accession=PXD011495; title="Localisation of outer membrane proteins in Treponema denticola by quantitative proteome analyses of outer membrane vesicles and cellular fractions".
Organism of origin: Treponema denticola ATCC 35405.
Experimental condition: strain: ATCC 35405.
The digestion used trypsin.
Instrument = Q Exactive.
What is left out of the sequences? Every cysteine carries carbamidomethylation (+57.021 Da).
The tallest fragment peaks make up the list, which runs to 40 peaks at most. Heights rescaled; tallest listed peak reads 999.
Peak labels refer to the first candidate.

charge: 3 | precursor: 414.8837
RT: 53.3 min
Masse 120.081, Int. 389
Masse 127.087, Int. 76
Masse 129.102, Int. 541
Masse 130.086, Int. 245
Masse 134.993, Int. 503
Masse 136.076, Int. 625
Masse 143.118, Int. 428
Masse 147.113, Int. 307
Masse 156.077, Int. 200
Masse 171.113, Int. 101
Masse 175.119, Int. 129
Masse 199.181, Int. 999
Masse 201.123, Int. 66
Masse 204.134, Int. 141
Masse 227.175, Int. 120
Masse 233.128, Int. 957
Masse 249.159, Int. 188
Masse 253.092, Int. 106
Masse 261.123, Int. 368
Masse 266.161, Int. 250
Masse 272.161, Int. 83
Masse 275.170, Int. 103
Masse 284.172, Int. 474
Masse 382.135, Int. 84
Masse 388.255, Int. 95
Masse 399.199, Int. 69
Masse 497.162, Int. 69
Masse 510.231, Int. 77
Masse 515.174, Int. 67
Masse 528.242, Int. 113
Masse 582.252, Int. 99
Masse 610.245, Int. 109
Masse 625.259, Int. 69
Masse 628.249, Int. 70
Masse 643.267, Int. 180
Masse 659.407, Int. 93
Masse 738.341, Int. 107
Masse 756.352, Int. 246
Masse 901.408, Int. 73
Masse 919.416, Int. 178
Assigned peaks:
147.113 → y1
284.172 → y2
399.199 → y3
528.242 → y4
643.267 → y5
756.352 → y6
919.416 → y7
227.175 → b2
129.102 → y1-H2O
130.086 → y1-NH3
266.161 → y2-H2O
510.231 → y4-H2O
625.259 → y5-H2O
738.341 → y6-H2O
901.408 → y7-H2O
199.181 → a2
233.128 → PY-CO internal
253.092 → DH internal
261.123 → PY internal
382.135 → EDH internal
497.162 → DEDH internal
136.076 → immonium Y
Assignment: LIPYLDEDHK
Confidence: confident
Molecular formula: C57H87N13O18
Calculated mass: 1241.6292 Da
Precursor error: +0.1 ppm
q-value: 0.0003
Taxon: Treponema denticola
Neutral mass: 1241.629 Da